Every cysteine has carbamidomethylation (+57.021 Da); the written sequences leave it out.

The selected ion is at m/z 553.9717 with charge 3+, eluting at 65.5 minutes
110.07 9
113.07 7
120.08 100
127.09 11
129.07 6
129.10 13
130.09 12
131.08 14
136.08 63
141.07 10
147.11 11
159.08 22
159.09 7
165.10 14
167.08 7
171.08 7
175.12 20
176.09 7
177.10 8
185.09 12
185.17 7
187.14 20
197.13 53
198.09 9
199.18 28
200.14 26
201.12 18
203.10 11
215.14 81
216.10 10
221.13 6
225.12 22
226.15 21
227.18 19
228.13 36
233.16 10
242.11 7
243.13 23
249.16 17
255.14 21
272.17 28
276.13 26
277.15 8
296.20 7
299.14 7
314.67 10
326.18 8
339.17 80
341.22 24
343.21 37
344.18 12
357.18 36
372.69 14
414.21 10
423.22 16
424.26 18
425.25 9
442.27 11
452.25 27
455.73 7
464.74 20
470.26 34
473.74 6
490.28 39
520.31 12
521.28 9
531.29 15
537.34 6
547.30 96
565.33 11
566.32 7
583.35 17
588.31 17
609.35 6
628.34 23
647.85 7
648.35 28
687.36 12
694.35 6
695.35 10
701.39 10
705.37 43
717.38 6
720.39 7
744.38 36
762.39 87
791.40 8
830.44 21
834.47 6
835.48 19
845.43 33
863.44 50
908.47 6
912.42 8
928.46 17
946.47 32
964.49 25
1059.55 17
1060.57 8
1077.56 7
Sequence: ELNLILTTGGTGFAPR (very high, 99%)
PTMs: none
Chemical formula: C74H122N20O23
Precursor mass error: -3.5 ppm
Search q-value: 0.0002
Observed mass: 1658.893 Da
Fragment annotation:
m/z 272.17: y2
m/z 343.21: y3
m/z 490.28: y4
m/z 547.30: y5
m/z 648.35: y6
m/z 705.37: y7
m/z 762.39: y8
m/z 863.44: y9
m/z 964.49: y10
m/z 1077.56: y11
m/z 243.13: b2
m/z 357.18: b3
m/z 470.26: b4
m/z 583.35: b5
m/z 255.14: y2-NH3
m/z 326.18: y3-NH3
m/z 687.36: y7-H2O
m/z 344.18: y7-H2O++
m/z 744.38: y8-H2O
m/z 372.69: y8-H2O++
m/z 845.43: y9-H2O
m/z 423.22: y9-H2O++
m/z 946.47: y10-H2O
m/z 473.74: y10-H2O++
m/z 1059.55: y11-H2O
m/z 225.12: b2-H2O
m/z 339.17: b3-H2O
m/z 452.25: b4-H2O
m/z 565.33: b5-H2O
m/z 566.32: b5-NH3
m/z 215.14: a2
m/z 442.27: a4
m/z 131.08: int(TG-CO)
m/z 141.07: int(TG-H2O)
m/z 159.08: int(TG)
m/z 185.09: int(TT-H2O)
m/z 198.09: int(TGG-H2O)
m/z 199.18: int(LI-CO)
m/z 200.14: int(LN-CO)
m/z 203.10: int(TT)
m/z 216.10: int(TGG)
m/z 227.18: int(LI)
m/z 228.13: int(LN)
m/z 276.13: int(GFA)
m/z 341.22: int(LNL)
m/z 120.08: imm F

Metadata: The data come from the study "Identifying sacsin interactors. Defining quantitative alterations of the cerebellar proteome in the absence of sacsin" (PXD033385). Organisms in this study: Homo sapiens and Mus musculus. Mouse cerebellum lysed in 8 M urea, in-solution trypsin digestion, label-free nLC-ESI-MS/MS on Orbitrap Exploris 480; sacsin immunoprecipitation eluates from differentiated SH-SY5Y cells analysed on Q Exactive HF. The sample: strain: C57BL/6; material: cerebellum; genotype: Sacs knockout; extract: whole tissue lysate (8 M urea); method: Orbitrap Exploris 480. The proteins had been digested by trypsin. Spectra were acquired by HCD fragmentation.